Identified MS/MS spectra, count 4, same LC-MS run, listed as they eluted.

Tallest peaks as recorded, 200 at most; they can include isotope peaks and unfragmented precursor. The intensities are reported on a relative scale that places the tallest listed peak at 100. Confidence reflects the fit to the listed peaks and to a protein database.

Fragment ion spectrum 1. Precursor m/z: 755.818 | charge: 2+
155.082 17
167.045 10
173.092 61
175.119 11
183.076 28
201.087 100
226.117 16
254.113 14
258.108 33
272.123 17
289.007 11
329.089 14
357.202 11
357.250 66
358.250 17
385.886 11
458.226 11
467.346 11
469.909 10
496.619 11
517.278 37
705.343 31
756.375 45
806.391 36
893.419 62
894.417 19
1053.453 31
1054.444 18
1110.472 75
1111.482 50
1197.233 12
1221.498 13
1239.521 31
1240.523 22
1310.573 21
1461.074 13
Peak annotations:
* 357.250 = y3
* 517.278 = y4
* 705.343 = y6
* 806.391 = y7
* 893.419 = y8
* 1053.453 = y9
* 1110.472 = y10
* 1239.521 = y11
* 1310.573 = y12
* 201.087 = b2
* 272.123 = b3
* 1221.498 = y11-H2O
* 183.076 = b2-H2O
* 254.113 = b3-H2O
* 173.092 = a2
* 258.108 = internal-AEG
* 358.250 = y3 M+1
* 894.417 = y8 M+1
* 1111.482 = y10 M+1
* 1240.523 = y11 M+1
Likeliest peptide: EAAEGC[+57.0215]STGMC[+57.0215]PLK (confidence 99%)
Bonds covered: 9 of 13

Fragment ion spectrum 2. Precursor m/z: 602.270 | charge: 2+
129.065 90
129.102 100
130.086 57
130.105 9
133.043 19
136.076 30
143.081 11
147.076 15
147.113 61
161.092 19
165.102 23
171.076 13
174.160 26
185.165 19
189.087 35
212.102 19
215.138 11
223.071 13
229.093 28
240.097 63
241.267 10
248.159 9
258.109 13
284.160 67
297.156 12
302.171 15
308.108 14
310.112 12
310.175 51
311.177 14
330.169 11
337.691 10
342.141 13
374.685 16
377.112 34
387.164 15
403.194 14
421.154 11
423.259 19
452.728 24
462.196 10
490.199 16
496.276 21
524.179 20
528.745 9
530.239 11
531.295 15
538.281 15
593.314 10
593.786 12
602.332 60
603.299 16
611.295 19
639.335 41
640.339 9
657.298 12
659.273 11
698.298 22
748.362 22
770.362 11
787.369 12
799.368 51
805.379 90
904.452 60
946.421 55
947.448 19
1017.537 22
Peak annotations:
* 147.113 = y1
* 310.175 = y2
* 423.259 = y3
* 538.281 = y4
* 639.335 = y5
* 799.368 = y6
* 946.421 = y7
* 258.109 = b2
* 129.102 = y1-H2O
* 130.086 = y1-NH3
* 528.745 = y8-H2O^2
* 240.097 = b2-H2O
* 387.164 = b3-H2O
* 377.112 = internal-C[+57.0215]TD
* 490.199 = internal-C[+57.0215]TDI
* 524.179 = internal-FC[+57.0215]TD
* 133.043 = imm. C(cam)
* 136.076 = imm. Y
* 130.105 = y1-H2O M+1
* 311.177 = y2 M+1
* 640.339 = y5 M+1
Likeliest peptide: EQFC[+57.0215]TDIYK (confidence 99%)
Bonds covered: 7 of 8

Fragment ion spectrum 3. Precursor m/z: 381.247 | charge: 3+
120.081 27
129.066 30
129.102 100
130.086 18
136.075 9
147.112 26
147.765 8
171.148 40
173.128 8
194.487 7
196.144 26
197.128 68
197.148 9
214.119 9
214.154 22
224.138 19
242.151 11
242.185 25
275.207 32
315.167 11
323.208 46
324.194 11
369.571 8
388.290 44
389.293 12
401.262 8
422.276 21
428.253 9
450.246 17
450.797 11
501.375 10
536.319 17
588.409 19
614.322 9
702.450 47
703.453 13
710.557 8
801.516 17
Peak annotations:
* 147.112 = y1
* 275.207 = y2
* 388.290 = y3
* 501.375 = y4
* 588.409 = y5
* 702.450 = y6
* 801.516 = y7
* 401.262 = y7^2
* 450.797 = y8^2
* 242.151 = b2
* 129.102 = y1-H2O
* 130.086 = y1-NH3
* 224.138 = b2-H2O
* 323.208 = b3-H2O
* 324.194 = b3-NH3
* 422.276 = b4-H2O
* 536.319 = b5-H2O
* 214.154 = a2
* 214.119 = internal-VN
* 242.185 = internal-LK
* 315.167 = internal-NSI
* 428.253 = internal-NSIL
* 389.293 = y3 M+1
* 703.453 = y6 M+1
Likeliest peptide: QIVVNSILKK (confidence 99%)
Bonds covered: 8 of 9

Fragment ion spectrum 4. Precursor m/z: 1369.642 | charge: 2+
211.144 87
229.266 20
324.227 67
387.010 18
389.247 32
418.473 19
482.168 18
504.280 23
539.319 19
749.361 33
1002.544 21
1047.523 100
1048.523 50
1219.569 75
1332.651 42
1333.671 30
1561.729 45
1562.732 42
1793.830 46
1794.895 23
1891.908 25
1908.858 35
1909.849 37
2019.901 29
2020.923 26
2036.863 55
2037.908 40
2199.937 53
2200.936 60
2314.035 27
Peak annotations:
* 389.247 = y3
* 504.280 = y4
* 749.361 = y6
* 1047.523 = y9
* 1219.569 = y11
* 1332.651 = y12
* 1561.729 = y14
* 1793.830 = y16
* 1908.858 = y17
* 2036.863 = y18
* 2199.937 = y19
* 539.319 = b5
* 2019.901 = y18-NH3
* 211.144 = internal-PL
* 324.227 = internal-PLL
* 1048.523 = y9 M+1
* 1562.732 = y14 M+1
* 1909.849 = y17 M+1
* 2200.936 = y19 M+1
Likeliest peptide: NTPLLYQDTMNDLGDGLQNMDTLR (confidence 90%)
Bonds covered: 11 of 23

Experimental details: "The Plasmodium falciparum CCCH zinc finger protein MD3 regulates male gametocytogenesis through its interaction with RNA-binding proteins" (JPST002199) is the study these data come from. Sample conditions: organism: Plasmodium falciparum. Protease used: trypsin. For these spectra the fragmentation method was HCD.